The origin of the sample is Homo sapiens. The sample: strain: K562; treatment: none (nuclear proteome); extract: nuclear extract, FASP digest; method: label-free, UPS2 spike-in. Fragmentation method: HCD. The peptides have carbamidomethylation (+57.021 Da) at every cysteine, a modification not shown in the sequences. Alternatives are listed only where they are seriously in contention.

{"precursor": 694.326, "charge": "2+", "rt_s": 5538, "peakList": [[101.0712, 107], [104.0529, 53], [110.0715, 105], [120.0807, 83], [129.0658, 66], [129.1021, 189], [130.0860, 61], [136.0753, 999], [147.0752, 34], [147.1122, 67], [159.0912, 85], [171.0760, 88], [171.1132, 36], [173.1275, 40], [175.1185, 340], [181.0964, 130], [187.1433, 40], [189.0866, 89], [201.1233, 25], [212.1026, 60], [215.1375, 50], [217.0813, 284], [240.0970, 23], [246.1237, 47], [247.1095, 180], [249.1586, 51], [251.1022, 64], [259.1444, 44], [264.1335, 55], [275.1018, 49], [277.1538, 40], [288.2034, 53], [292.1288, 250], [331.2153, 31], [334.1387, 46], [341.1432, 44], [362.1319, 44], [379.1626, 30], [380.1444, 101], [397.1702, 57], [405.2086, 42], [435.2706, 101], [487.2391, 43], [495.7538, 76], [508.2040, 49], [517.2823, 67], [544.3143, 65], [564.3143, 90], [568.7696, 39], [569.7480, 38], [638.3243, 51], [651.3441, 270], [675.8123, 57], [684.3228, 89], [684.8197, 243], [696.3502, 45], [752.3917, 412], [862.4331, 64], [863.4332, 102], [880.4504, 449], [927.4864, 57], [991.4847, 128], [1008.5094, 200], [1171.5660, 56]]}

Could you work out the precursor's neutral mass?
It comes to 1386.637 Da, via (m/z − 1.00728) × 2.

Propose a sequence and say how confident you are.
TDYQQTSEFIR (prob. 99%)

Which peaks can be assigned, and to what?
{"136.0753": "imm Y", "880.4504": "y7", "752.3917": "y6", "175.1185": "y1", "217.0813": "b2", "651.3441": "y5", "292.1288": "internal-YQ", "1008.5094": "y8", "991.4847": "y8-NH3", "101.0712": "imm Q", "380.1444": "b3", "435.2706": "y3", "564.3143": "y4", "189.0866": "a2", "120.0807": "imm F", "495.7538": "y8-H2O 2+", "862.4331": "y7-H2O", "1171.5660": "y9", "264.1335": "internal-YQ-CO", "288.2034": "y2", "508.2040": "b4", "362.1319": "b3-H2O"}